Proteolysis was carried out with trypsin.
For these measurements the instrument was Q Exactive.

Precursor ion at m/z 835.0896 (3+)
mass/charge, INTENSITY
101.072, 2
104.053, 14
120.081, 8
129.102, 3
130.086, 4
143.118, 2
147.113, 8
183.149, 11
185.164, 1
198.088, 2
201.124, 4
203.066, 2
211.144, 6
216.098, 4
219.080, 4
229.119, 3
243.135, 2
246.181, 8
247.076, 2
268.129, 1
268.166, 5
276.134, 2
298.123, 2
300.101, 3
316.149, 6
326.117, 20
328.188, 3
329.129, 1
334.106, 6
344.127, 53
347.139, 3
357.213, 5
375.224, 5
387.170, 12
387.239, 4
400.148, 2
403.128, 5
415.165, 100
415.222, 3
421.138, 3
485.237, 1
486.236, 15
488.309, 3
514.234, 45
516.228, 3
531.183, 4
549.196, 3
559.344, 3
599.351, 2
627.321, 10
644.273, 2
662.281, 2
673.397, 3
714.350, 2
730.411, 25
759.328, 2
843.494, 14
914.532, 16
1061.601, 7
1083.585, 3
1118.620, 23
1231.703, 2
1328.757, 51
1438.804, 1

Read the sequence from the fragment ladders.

The precursor, m/z 835.0896 with charge state 3+, has neutral mass 2502.247 Da.

Series: y; read from: C-terminus; start: water plus a proton (19.018):
y1 147.113: +128.095 = K
y2 246.181: +99.068 = V
y3 375.224: +129.043 = E
y4 488.309: +113.085 = L/I
y5 559.344: +71.035 = A
y7 730.411: +171.067 = maybe G + N; order not shown
y8 843.494: +113.083 = L/I
y9 914.532: +71.038 = A
y10 1061.601: +147.069 = F
y11 1118.620: +57.019 = G
y12 1231.703: +113.083 = L/I
y13 1328.757: +97.054 = P
What remains between the final y ion and the whole peptide (MH+)? 1174.50 = a stretch of undetermined residues

With a proton (1.007) as the starting point, the b ladder from the N-terminus reads:
b? 344.127: +343.120 = a stretch of undetermined residues
b? 415.165: +71.038 = A
b? 514.234: +99.069 = V
b? 627.321: +113.087 = L/I
b? 714.350: +87.029 = S

The complement of y 1328.757 lies 461.15 from b 714.350: a stretch of undetermined residues

What the steps support is (343.120 Da)AVLS(461.15 Da)PLGFAL(171.067 Da)ALEVK; they leave the rest open. Mass does not tell L from I, so L stands for either.

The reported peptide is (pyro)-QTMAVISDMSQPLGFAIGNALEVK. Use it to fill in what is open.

(pyro)-QTM weighs 343.120, for the gap of 343.120.
DMSQ weighs 461.158, for the gap of 461.15.
GN weighs 171.064, for the gap of 171.067.
Total: 2502.250 Da calculated, 2502.247 Da from the precursor.

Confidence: very high
Ions assigned: 147.113 [y_1]; 246.181 [y_2]; 375.224 [y_3]; 488.309 [y_4]; 559.344 [y_5]; 730.411 [y_7]; 843.494 [y_8]; 914.532 [y_9]; 1061.601 [y_10]; 1118.620 [y_11]; 1231.703 [y_12]; 1328.757 [y_13]; 344.127 [b_3]; 415.165 [b_4]; 514.234 [b_5]; 627.321 [b_6]; 714.350 [b_7]; 129.102 [y_1-H2O]; 130.086 [y_1-NH3]; 357.213 [y_3-H2O]; 328.188 [y_6-H2O(2+)]; 1438.804 [y_14-H2O]; 326.117 [b_3-H2O]; 387.170 [a_4]; 486.236 [a_5]; 183.149 [internal PL-CO]; 198.088 [internal SQ-H2O]; 201.124 [internal IS]; 203.066 [internal SD]; 211.144 [internal PL]; 216.098 [internal SQ]; 219.080 [internal MS]; 229.119 [internal EV]; 243.135 [internal LE]; 247.076 [internal DM]; 268.166 [internal PLG]; 276.134 [internal GFA]; 316.149 [internal ISD]; 329.129 [internal MSQ-H2O]; 334.106 [internal SDM]; 347.139 [internal MSQ]; 415.222 [internal VISD]; 421.138 [internal SDMS]; 101.072 [imm(Q)]; 104.053 [imm(M)]; 120.081 [imm(F)]